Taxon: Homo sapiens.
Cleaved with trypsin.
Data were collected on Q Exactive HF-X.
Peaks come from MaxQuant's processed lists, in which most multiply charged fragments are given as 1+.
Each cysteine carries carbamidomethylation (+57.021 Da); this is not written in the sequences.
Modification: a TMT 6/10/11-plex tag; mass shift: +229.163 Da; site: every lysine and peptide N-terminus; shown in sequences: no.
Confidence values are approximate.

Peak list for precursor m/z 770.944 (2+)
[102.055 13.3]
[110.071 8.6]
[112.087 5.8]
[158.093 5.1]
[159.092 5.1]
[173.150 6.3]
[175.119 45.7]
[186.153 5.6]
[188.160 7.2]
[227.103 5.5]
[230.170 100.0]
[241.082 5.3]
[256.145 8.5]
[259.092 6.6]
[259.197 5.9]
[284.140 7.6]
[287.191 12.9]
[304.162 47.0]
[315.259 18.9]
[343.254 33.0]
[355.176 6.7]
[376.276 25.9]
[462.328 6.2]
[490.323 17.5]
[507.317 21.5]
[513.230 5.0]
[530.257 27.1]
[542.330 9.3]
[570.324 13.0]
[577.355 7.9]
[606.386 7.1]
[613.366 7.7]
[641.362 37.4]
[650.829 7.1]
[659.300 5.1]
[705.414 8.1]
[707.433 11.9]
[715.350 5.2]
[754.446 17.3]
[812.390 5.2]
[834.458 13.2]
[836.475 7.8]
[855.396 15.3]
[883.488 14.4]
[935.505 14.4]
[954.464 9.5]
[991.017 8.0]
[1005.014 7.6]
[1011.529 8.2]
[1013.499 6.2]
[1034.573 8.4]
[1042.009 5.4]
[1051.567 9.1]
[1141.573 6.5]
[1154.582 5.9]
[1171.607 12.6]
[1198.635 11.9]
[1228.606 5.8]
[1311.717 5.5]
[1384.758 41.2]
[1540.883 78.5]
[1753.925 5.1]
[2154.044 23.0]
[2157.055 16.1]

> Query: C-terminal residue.
It is lysine (K).

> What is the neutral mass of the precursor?
A neutral mass of 1539.873 Da follows from (m/z − 1.00728) × 2.

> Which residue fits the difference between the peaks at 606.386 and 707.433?
Taking the difference yields 101.047, in agreement with threonine (T), residue mass 101.048.

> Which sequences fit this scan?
{"LFSQETVMK": "very high"}

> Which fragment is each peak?
230.170 [intact tag] | 1540.883 [precursor] | 343.254 [b1] | 376.276 [y1] | 507.317 [y2] | 315.259 [a1] | 490.323 [b2] | 935.505 [b6] | 102.055 [imm E] | 834.458 [b5] | 1198.635 [y8] | 707.433 [y4] | 1051.567 [y7] | 1034.573 [b7] | 705.414 [b4] | 577.355 [b3] | 836.475 [y5] | 606.386 [y3] | 462.328 [a2]

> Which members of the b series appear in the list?
b1, b2, b3, b4, b5, b6 and b7.

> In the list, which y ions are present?
y1, y2, y3, y4, y5, y7 and y8.